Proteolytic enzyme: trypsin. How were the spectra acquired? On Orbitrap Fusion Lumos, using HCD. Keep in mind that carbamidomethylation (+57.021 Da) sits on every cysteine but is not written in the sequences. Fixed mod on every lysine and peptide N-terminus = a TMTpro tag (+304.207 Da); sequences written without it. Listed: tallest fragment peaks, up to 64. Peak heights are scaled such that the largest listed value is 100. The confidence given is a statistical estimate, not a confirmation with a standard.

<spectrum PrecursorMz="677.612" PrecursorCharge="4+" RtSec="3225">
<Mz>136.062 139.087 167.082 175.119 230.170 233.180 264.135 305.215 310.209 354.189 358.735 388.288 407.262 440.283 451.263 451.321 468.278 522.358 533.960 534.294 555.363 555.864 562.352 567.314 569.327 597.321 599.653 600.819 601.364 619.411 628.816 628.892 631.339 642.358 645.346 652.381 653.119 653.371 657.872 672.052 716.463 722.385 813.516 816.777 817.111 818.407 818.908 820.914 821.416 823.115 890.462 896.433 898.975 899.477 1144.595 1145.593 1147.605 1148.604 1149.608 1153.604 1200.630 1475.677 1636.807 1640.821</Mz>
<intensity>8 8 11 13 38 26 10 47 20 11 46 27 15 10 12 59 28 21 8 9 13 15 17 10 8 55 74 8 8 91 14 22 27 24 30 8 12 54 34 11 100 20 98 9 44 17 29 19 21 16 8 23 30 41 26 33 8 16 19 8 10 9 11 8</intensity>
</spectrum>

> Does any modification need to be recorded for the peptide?
Yes, the peptide carries phosphorylation on S10.

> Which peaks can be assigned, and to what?
451.32 [y1 +K], 522.36 [y2 +A], 619.41 [y3 +P], 310.21 [y3²⁺], 716.46 [y4 +P], 358.74 [y4²⁺], 813.52 [y5 +P], 407.26 [y5²⁺], 468.28 [b1 +Y], 597.32 [b2 +E], 896.43 [b5 +PSD], 722.39 [b7²⁺ +KD], 533.96 [b8³⁺ +R], 898.98 [b10-H3PO4²⁺], 440.28 [a1], 569.33 [a2], 653.12 [precursor-H3PO4⁴⁺], 305.22 [intact tag], 534.29 [b8³⁺ M+1], 899.48 [b10-H3PO4²⁺ M+1]

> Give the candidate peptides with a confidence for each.
- YEPSDKDRQS[Phospho]PPPAK	99%

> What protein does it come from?
Zinc finger CCCH domain-containing protein 18 (ZC3H18, Q86VM9), residues 833 to 847.

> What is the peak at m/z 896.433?
The annotation at m/z 896.433 is b5, which stands for the first 5 residues (YEPSD), charge 1+.